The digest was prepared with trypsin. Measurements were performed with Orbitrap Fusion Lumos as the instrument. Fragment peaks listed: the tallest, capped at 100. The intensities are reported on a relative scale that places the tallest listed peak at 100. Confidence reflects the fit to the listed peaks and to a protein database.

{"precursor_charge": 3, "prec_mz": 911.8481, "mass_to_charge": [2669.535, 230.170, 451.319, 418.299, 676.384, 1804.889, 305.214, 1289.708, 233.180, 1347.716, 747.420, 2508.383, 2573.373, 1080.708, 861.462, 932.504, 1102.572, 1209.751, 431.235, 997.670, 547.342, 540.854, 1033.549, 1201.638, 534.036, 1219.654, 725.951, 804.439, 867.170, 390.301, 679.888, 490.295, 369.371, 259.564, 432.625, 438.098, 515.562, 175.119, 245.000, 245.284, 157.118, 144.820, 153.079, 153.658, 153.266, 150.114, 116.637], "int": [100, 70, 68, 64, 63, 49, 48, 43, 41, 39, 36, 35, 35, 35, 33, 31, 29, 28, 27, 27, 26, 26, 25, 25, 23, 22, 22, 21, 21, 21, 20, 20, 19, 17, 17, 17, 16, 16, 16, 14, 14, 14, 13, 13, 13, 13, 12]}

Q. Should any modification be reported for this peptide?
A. Yes, this peptide carries a TMTpro tag on the N-terminus, oxidation on M14, a TMTpro tag on K16 and a TMTpro tag on K17.

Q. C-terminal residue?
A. K = lysine.

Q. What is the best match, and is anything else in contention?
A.
- (+304.21)-LEEAGGATSVQIEM(+15.99)NK(+304.21)K(+304.21) (0.99)

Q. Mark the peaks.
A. intact tag at 305.214; a1+ at 390.301; b1+ at 418.299; y1+ at 451.319; b2+ at 547.342; b3+ at 676.384; b4+ at 747.420; b5+ at 804.439; b6+ at 861.462; b7+ at 932.504; y3+ at 997.670; b8+ at 1033.549; y4-CH4SO+ at 1080.708; b9-H2O+ at 1102.572; b10-H2O+ at 1201.638; y5-CH4SO+ at 1209.751; b10+ at 1219.654; b11+ at 1347.716

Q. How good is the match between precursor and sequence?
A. Theoretical m/z 911.8473; mass error +0.9 ppm.

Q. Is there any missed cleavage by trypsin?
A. Cleavage did not occur after K16; the total is 1.

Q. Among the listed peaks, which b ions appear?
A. b1, b2, b3, b4, b5, b6, b7, b8, b10 and b11.

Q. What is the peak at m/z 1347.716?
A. m/z 1347.716, ion b11+, the first 11 residues (LEEAGGATSVQ), charge 1+.